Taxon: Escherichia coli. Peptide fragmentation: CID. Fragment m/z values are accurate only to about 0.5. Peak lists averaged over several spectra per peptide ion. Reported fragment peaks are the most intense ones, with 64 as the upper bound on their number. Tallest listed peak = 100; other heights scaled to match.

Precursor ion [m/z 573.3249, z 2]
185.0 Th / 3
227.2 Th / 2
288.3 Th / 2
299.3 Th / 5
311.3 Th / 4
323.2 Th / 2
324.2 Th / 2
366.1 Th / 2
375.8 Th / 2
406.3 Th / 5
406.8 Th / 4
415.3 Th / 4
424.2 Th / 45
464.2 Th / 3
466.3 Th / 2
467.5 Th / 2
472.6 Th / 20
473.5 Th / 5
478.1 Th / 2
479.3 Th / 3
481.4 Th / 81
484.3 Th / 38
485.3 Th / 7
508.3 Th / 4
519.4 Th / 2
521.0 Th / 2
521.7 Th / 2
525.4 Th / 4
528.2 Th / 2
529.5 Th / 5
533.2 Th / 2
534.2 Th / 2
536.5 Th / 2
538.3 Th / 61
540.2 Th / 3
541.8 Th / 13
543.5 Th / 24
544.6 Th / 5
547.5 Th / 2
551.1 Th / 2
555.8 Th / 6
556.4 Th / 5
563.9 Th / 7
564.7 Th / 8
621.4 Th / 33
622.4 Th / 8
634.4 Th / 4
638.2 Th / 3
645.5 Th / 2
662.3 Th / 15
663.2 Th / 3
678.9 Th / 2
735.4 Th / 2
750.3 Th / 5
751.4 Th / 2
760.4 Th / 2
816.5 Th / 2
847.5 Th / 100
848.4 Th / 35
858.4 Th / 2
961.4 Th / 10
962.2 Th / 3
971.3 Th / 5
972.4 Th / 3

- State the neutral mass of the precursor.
  Taking the proton mass 1.00728 off the m/z and then multiplying by 2 gives 1144.635 Da.

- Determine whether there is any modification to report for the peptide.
  No, nothing to report.

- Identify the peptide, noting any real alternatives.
  - ALNPEHPVIR | secure

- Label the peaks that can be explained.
  847.5,y7+
481.4,y8++
538.3,y9++
424.2,y7++
484.3,y4+
848.4,y7+ isotope
621.4,y5+
472.6,y8-H2O++ or y8-NH3++
662.3,b6+
961.4,y8+
622.4,y5+ isotope
485.3,y4+ isotope
299.3,b3+
750.3,y6+
508.3,b5-NH3+
525.4,b5+
663.2,b6+ isotope
185.0,b2+
288.3,y2+
466.3,y4-H2O+
751.4,y6+ isotope
858.4,b8+

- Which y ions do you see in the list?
  y2, y4, y5, y6, y7, y8 and y9.

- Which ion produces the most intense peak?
  Identity of m/z 847.5: y7+ - the last 7 residues (PEHPVIR), charge 1+.

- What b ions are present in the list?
  b2, b3, b5, b6 and b8.